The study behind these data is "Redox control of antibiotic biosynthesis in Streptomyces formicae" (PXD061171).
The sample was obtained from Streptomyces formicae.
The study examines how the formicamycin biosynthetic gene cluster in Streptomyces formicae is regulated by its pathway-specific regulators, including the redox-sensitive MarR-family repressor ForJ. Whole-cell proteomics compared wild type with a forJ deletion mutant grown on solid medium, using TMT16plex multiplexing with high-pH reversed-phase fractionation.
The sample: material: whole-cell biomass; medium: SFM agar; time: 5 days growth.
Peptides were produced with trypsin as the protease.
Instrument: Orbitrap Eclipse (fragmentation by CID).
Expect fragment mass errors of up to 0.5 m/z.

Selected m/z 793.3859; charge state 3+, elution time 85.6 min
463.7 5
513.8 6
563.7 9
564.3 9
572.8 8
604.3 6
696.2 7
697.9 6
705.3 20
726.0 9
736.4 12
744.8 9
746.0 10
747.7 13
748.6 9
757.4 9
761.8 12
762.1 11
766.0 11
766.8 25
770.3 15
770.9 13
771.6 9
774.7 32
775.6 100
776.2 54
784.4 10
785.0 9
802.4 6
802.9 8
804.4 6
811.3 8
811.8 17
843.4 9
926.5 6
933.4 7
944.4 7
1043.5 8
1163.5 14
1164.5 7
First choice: (tmtpro)-DFEFTVTATEEVTEHYR
Certainty: 90%
PTMs: a TMTpro tag on the N-terminus
Chemical formula: C100[13C]7H157N23[15N]2O36
Theoretical neutral mass: 2377.1399 Da
Explained intensity: 18%
Backbone bonds with an ion: 9 of 16
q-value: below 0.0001
Species: Streptomyces formicae
Precursor neutral mass: 2377.136 Da
Residues whose order the peaks leave open: D1-E3, T7-A8, T9-E10, E14-R17
Ions assigned: 604.3 is y4, 696.2 is b3, 705.3 is y5, 804.4 is y6, 843.4 is b4, 926.5 is b5-H2O, 933.4 is y7, 944.4 is b5, 1043.5 is b6, 1163.5 is y9, 1164.5 is y9 13C